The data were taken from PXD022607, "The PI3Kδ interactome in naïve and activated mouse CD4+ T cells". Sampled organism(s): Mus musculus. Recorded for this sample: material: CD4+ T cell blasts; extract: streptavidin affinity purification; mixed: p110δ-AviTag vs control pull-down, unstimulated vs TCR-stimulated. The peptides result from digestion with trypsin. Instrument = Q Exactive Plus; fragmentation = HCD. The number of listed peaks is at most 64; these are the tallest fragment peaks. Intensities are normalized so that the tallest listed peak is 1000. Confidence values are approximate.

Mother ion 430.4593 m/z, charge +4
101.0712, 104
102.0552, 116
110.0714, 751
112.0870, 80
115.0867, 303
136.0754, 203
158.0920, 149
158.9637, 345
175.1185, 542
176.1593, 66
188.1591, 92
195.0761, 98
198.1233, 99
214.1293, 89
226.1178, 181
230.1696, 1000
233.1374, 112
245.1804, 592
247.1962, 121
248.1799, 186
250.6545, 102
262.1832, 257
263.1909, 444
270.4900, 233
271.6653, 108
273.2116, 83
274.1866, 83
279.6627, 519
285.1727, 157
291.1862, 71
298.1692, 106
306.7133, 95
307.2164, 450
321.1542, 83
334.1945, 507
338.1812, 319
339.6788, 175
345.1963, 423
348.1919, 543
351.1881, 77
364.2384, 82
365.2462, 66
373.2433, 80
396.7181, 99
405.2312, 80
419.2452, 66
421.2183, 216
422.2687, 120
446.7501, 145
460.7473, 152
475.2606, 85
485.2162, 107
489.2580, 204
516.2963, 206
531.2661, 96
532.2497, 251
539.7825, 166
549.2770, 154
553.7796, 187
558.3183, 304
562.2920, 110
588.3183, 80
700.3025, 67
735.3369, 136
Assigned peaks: {"101.0712": "imm(Q)", "102.0552": "imm(E)", "110.0714": "imm(H)", "112.0870": "imm(R-NH3)", "136.0754": "imm(Y)", "158.0920": "y1-NH3", "175.1185": "y1", "230.1696": "whole tag", "279.6627": "b3++", "321.1542": "y2-NH3", "338.1812": "y2", "339.6788": "b4-NH3++", "345.1963": "b1", "348.1919": "b4++", "351.1881": "internal GRH", "396.7181": "b5++", "421.2183": "y3-CH4SO", "460.7473": "b6++", "485.2162": "y3", "489.2580": "b7++", "549.2770": "y4-CH4SO", "553.7796": "b8++", "558.3183": "b3", "735.3369": "y6-CH4SO"}
Leading candidate: [+229.1629]-DGRHPQGEQM[+15.9949]YR - 0.99
Modified residues: a TMT 6/10/11-plex tag on the N-terminus and oxidation on M10; Calculated mass: 1717.8157 Da; Explained intensity: 50%; Bonds covered: 10 of 11; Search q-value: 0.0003; Source protein: Plectin (Plec, Q9QXS1); Location: 609-620; Organism: Mus musculus; Precursor neutral mass: 1717.808 Da